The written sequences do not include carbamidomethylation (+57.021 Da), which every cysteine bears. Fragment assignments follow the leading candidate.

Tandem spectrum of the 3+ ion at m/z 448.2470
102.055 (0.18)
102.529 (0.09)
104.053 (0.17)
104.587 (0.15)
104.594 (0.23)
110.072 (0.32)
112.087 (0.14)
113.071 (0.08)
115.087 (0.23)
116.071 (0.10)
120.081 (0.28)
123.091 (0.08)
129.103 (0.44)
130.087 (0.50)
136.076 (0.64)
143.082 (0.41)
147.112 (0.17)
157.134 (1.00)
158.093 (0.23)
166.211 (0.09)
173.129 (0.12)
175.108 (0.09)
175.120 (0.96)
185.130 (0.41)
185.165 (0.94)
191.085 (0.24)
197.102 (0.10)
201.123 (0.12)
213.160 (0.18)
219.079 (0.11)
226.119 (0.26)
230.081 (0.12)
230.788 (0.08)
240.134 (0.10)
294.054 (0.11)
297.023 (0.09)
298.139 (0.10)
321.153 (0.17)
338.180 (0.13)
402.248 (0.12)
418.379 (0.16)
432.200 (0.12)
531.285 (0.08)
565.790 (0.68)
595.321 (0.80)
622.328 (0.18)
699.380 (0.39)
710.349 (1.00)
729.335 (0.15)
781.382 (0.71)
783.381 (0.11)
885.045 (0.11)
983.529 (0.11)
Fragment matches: 175.120 -> y1, 402.248 -> y3, 531.285 -> y4, 699.380 -> y6, 565.790 -> y10²⁺, 622.328 -> y11²⁺, 213.160 -> b2, 158.093 -> y1-NH3, 185.165 -> a2, 298.139 -> PAE internal, 432.200 -> SMGR internal, 102.055 -> imm(E), 104.053 -> imm(M), 112.087 -> imm(R-NH3)
Top candidate: VLSMGRPAEVQR (0.99)
Modifications: none
Error: +0.3 ppm
Matched intensity: 30%
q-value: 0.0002
Species: Bordetella bronchiseptica
Order not fixed by the main ion series: S3-R6, P7-A8, V10-Q11

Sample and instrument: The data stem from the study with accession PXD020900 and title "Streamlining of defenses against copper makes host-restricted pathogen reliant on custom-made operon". The specimen is from Bordetella bronchiseptica. Experimental condition: material: cells; medium: Stainer-Scholte medium. Cleavage enzyme: trypsin. Spectra were acquired on Q Exactive.